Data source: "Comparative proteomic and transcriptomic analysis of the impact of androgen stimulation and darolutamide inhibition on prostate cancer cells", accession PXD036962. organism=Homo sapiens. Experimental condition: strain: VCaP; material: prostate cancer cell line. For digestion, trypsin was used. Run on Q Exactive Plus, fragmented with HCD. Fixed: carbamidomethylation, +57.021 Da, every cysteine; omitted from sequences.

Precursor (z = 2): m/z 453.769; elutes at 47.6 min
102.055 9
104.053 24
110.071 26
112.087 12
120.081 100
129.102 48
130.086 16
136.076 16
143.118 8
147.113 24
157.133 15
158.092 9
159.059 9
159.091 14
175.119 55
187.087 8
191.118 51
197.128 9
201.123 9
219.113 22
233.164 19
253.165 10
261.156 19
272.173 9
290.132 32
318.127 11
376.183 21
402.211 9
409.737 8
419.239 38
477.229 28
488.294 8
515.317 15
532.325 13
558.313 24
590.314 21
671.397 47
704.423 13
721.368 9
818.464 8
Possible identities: {"AFIRPFR": "90%"}
Modifications: none; Formula: C44H67N13O8; Calculated monoisotopic mass: 905.5236 Da; Matched intensity: 46%; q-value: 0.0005; Protein match: Plasmanylethanolamine desaturase 1 (PEDS1, A5PLL7); Residues: 112-118; Measured neutral mass: 905.523 Da; Stretches of unproven order: A1-F2, I3-R4, P5-F6
Annotated peaks: imm. R-NH3 112.087, imm. F 120.081, y1-NH3+ 158.092, y1+ 175.119, a2+ 191.118, b2+ 219.113, y3-NH3+ 402.211, y6-NH3++ 409.737, y3+ 419.239, b4+ 488.294, y4-NH3+ 558.313, y5-NH3+ 671.397, y6-NH3+ 818.464